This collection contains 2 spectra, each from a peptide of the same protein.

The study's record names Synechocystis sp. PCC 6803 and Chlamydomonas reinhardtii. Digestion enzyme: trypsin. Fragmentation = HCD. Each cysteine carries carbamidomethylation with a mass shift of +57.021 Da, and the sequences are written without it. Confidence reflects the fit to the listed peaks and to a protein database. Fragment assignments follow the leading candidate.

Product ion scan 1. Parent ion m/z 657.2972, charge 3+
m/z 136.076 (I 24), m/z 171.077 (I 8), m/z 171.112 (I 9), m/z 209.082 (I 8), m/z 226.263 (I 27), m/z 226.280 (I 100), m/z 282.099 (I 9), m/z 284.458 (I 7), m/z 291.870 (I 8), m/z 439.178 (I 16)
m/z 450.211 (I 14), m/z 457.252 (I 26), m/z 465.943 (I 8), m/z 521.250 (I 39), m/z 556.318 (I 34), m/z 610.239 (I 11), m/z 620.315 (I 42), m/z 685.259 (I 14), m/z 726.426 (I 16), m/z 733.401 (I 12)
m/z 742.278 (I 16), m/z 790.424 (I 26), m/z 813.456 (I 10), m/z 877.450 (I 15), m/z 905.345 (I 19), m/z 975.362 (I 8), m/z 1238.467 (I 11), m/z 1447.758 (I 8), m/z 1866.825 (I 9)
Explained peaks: 450.211 = y3, 521.250 = y4, 620.315 = y5, 733.401 = y6, 790.424 = y7, 877.450 = y8, 685.259 = b6, 742.278 = b7, 905.345 = b8, 457.252 = y4-64, 556.318 = y5-64, 726.426 = y7-64, 813.456 = y8-64, 610.239 = b12-18^2, 171.112 = internal-GL, 439.178 = internal-YSTS, 136.076 = immonium Y
Top hit: M[+15.9949]DEHGVGYSTSGLVAQM[+15.9949]R
Conf.: secure

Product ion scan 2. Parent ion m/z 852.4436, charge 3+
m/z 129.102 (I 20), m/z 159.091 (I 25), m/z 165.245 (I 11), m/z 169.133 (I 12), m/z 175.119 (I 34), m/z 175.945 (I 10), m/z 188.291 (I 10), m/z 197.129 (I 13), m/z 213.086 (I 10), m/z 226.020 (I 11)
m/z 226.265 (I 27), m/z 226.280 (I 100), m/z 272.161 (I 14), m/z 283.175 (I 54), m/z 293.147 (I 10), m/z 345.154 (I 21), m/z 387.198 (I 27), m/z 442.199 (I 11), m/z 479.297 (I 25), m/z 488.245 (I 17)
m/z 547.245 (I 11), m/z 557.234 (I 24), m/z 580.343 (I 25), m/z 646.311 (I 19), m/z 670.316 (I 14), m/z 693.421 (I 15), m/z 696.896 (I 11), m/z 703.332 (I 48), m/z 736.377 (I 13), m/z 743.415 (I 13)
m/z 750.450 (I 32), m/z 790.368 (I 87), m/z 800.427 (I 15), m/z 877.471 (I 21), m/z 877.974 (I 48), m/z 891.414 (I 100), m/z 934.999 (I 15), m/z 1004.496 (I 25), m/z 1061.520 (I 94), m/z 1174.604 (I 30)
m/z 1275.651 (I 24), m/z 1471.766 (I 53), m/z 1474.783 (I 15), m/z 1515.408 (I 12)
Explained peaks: 175.119 = y1, 387.198 = y3, 488.245 = y4, 646.311 = y6, 703.332 = y7, 790.368 = y8, 891.414 = y9, 1004.496 = y10, 1061.520 = y11, 1174.604 = y12, 1275.651 = y13, 1471.766 = y15, 736.377 = y15^2, 800.427 = y16^2, 877.471 = y18^2, 213.086 = b2-18, 557.234 = b5-18, 670.316 = b6-18, 169.133 = internal-PV-28, 197.129 = internal-PV, 272.161 = internal-TIG, 283.175 = internal-PGK, 345.154 = internal-TGW, 479.297 = internal-PGKPV, 580.343 = internal-PGKPVT, 159.091 = immonium W
Top hit: ETTGWLNPGKPVTIGITSGASTPDR
Conf.: secure

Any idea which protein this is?
4-hydroxy-3-methylbut-2-enyl diphosphate reductase (CHLRE_08g372950v5, A8JEV9, Chlamydomonas reinhardtii).

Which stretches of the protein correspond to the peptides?
MDEHGVGYSTSGLVAQMR (71-88), ETTGWLNPGKPVTIGITSGASTPDR (406-430).

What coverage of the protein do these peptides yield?
Out of 465 residues, 43; that is 9%.